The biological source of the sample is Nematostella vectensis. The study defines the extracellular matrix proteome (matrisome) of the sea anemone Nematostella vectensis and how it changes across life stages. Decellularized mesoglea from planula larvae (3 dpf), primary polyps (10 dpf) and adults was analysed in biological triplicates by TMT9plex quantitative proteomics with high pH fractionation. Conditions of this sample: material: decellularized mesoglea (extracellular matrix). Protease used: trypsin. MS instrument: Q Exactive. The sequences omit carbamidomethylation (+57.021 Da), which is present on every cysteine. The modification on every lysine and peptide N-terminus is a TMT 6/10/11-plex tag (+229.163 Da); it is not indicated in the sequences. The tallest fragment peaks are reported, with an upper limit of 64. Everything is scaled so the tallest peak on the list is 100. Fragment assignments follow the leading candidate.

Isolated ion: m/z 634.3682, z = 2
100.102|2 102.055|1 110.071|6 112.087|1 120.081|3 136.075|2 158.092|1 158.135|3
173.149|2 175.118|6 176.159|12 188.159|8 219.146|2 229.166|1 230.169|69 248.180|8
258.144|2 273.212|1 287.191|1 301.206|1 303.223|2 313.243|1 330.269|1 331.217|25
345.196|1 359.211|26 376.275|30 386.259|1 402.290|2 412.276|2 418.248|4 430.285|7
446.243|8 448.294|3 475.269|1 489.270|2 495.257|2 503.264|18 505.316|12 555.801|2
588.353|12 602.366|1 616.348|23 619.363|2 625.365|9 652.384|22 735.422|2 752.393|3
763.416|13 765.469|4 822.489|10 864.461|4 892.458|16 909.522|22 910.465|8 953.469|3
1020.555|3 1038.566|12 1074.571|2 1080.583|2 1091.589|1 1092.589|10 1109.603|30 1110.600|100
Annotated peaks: 376.275 y1, 505.316 y2, 652.384 y3, 765.469 y4, 822.489 y5, 909.522 y6, 359.211 b1, 446.243 b2, 503.264 b3, 616.348 b4, 763.416 b5, 892.458 b6, 331.217 a1, 418.248 a2, 475.269 a3, 588.353 a4, 735.422 a5, 864.461 a6, 625.365 precursor-18(2+), 258.144 internal-SGI, 102.055 imm E, 120.081 imm F, 230.169 cleaved tag
What it could be:
  ESGIFEK (prob. 0.99)
Modified residues: only the fixed ones | Calculated mass: 1266.7225 Da | Precursor mass error: -0.6 ppm | Intensity explained: 56% | Bond coverage: 6 of 6 | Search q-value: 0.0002 | From protein: 26S proteasome non-ATPase regulatory subunit 5 (NEMVEDRAFT_v1g246485, A7SP09) | Protein positions: 206-212 | Taxon: Nematostella vectensis